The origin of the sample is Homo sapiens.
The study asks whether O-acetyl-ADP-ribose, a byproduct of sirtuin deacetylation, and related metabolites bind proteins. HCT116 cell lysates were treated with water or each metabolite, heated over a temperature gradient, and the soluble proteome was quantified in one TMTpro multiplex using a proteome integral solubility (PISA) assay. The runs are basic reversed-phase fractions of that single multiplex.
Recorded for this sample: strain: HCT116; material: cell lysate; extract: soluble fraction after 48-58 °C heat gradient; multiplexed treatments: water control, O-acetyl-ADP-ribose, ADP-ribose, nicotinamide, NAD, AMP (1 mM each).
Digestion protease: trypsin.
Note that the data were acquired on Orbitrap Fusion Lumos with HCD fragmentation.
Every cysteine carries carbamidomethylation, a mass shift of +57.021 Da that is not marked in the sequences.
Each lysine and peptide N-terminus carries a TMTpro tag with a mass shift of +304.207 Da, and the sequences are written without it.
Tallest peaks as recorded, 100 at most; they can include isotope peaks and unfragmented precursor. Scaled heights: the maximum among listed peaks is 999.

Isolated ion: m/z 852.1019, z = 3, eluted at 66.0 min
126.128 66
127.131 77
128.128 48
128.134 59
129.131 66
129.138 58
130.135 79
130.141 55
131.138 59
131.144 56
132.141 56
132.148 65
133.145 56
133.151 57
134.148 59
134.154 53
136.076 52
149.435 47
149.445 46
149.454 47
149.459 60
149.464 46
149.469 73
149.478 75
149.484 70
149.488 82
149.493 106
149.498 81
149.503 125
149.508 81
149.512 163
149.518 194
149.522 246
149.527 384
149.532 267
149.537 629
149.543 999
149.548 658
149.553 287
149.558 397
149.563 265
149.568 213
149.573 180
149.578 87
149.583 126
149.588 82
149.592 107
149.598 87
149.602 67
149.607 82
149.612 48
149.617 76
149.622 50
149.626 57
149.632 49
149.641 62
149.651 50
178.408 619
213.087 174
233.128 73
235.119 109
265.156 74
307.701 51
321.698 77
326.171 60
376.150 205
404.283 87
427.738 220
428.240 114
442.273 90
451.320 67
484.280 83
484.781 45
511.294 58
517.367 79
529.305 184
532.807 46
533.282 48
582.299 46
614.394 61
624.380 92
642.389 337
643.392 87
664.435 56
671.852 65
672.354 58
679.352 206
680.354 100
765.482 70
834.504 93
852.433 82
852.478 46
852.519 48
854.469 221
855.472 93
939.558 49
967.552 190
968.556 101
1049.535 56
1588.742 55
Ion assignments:
582.299 y5
679.352 y6
1049.535 y10
442.273 b1
529.305 b2
265.156 b2 2+
642.389 b3
321.698 b3 2+
854.469 b5
427.738 b5 2+
967.552 b6
484.280 b6 2+
532.807 b7 2+
671.852 b9 2+
511.294 b2-H2O
624.380 b3-H2O
614.394 a3
939.558 a6
136.076 Y immonium
126.128 reporter
127.131 reporter
128.128 reporter
128.134 reporter
129.131 reporter
129.138 reporter
130.135 reporter
130.141 reporter
131.138 reporter
131.144 reporter
132.141 reporter
132.148 reporter
133.145 reporter
133.151 reporter
134.148 reporter
134.154 reporter
428.240 b5 2+ M+1
484.781 b6 2+ M+1
643.392 b3 M+1
672.354 b9 2+ M+1
680.354 y6 M+1
855.472 b5 M+1
968.556 b6 M+1
Potential peptides:
  HSLPDLPYDYGALEPHINAQ 0.99
Precursor error: +0.6 ppm
Share of listed intensity explained: 30%
Specificity: one end was not made by the enzyme
Residues the ladder does not order: P4-D5, Y8-D9, G11-E14, H16-Q20